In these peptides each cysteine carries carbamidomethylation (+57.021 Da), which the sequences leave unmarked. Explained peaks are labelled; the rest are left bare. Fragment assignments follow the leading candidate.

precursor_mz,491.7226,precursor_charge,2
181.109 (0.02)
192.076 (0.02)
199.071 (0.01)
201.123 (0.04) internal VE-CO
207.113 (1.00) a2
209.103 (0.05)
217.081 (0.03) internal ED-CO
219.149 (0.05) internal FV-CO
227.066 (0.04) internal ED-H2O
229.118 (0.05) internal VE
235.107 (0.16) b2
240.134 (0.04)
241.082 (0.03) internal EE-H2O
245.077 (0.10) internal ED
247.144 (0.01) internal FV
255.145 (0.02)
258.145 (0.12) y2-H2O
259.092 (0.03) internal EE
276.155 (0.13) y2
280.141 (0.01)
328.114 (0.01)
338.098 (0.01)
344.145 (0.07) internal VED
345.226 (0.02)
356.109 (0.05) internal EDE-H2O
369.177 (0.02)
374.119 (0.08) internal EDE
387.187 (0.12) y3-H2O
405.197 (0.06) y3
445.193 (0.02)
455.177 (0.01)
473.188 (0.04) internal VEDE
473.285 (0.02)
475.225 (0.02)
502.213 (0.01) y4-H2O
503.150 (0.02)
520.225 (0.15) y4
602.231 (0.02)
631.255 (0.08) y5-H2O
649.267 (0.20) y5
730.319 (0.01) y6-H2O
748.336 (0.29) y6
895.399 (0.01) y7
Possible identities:
  SFVEDEEK | 0.99
Mods: none
Molecular formula: C42H63N9O18
Precursor error: +1.6 ppm
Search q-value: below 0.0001
Species: Leishmania mexicana

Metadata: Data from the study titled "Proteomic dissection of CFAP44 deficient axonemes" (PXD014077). The sample material stems from Leishmania mexicana MHOM/GT/2001/U1103. The study asks how loss of the axonemal protein CFAP44 changes the protein composition of the Leishmania mexicana flagellar axoneme. Flagellar skeletons were purified from CFAP44 knockout promastigotes and the parental Cas9 T7 line and compared by label-free quantitative proteomics. Recorded for this sample: strain: MHOM/GT/2001/U1103 Cas9 T7; material: flagellar skeletons (axonemes) of promastigotes; genotype: parental (Cas9 T7); extract: detergent- and salt-insoluble flagellar skeleton fraction. Proteins were digested with trypsin. Acquired on Q Exactive with HCD.